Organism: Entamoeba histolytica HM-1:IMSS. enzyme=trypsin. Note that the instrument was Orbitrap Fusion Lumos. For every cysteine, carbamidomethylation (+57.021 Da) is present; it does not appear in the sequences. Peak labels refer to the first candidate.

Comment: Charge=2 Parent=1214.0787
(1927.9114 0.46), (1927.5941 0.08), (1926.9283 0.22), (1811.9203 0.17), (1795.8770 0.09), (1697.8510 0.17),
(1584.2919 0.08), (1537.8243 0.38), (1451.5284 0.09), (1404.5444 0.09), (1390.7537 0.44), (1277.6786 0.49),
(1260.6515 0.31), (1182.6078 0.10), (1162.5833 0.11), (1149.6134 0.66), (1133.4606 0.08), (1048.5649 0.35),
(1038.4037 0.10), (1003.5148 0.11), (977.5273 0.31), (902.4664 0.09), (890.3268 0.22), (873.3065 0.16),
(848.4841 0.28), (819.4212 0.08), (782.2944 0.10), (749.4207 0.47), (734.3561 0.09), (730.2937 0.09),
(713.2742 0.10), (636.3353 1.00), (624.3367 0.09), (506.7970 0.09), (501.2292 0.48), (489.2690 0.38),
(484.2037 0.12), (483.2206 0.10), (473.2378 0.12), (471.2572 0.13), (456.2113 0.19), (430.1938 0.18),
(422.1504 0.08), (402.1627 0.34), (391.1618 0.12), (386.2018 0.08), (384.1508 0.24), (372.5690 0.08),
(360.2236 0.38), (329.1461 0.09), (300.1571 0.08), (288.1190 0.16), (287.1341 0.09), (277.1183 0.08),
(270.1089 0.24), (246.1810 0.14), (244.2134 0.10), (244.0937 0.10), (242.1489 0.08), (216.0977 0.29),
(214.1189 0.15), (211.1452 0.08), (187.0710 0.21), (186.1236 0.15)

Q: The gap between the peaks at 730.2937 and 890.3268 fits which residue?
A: Observed 160.0331, residue mass 160.0306, matched to cysteine (C) with carbamidomethylation.

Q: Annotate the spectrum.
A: 246.1810 is y2 +VK, 360.2236 is y3 +N, 489.2690 is y4 +E, 636.3353 is y5 +F, 749.4207 is y6 +I, 848.4841 is y7 +V, 977.5273 is y8 +E, 1048.5649 is y9 +A, 1149.6134 is y10 +T, 1277.6786 is y11 +Q, 1390.7537 is y12 +L, 1537.8243 is y13 +F, 1697.8510 is y14 +C, 1926.9283 is y16 +DN, 187.0710 is b2 +DA, 288.1190 is b3 +T, 402.1627 is b4 +N, 501.2292 is b5 +V, 730.2937 is b7 +DN, 890.3268 is b8 +C, 471.2572 is y4-18, 1260.6515 is y11-17, 270.1089 is b3-18, 384.1508 is b4-18, 483.2206 is b5-18, 484.2037 is b5-17, 713.2742 is b7-17, 873.3065 is b8-17, 1133.4606 is b10-17, 473.2378 is a5, 186.1236 is int NV-28, 214.1189 is int NV, 216.0977 is int TN, 242.1489 is int LQ, 244.0937 is int EN, 277.1183 is int FE, 287.1341 is int ATN, 300.1571 is int AEV, 329.1461 is int NVD, 386.2018 is int ATNV, 391.1618 is int FEN, 422.1504 is int NCF, 430.1938 is int TNVD

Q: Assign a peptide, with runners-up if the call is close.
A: DATNVDNCFLQTAEVIFENVK
Probability correct: 99%

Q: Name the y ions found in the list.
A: y2, y3, y4, y5, y6, y7, y8, y9, y10, y11, y12, y13, y14 and y16.

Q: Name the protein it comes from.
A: Rab family GTPase (EHI_067850, A0A8U0WPX5), residues 199 to 219 (not unique: other genes encoding it, 1).